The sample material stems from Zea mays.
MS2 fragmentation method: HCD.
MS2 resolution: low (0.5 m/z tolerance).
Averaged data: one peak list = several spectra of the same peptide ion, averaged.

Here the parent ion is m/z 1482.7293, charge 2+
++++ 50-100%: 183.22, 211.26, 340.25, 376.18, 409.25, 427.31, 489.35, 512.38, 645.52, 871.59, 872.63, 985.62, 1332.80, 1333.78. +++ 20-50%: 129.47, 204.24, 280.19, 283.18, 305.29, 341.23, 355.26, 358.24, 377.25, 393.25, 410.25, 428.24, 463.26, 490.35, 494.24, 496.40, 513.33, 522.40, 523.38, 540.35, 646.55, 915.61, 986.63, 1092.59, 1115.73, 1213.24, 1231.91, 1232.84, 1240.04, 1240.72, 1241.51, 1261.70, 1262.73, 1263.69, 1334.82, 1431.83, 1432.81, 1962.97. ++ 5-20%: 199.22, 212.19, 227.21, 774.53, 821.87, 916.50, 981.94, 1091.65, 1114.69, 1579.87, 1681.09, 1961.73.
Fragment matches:
183.22 → a2
204.24 → y2
211.26 → b2
305.29 → y3
340.25 → b3
358.24 → y4-H2O
376.18 → y4
377.25 → y4 isotope
409.25 → b4-H2O
427.31 → b4
489.35 → y5
490.35 → y5 isotope
512.38 → a5
522.40 → b5-H2O
540.35 → b5
645.52 → y7
646.55 → y7 isotope
774.53 → y8
871.59 → y9
872.63 → y9 isotope
915.61 → b8
981.94 → y19++
986.63 → y10
1115.73 → y11
1213.24 → y23++
1262.73 → y12
1263.69 → y12 isotope
1333.78 → y13
1334.82 → y13 isotope
1432.81 → y14
1579.87 → y15
1681.09 → y16
1962.97 → y19
Call: PLESLPYDSPGQTFVAFEN(+0.98)PEGVIATGK
ID confidence: strong
Modifications: deamidation on N19
Elemental formula: C135H202N30O45
Monoisotopic mass: 2963.4440 Da
Bond coverage: 20 of 27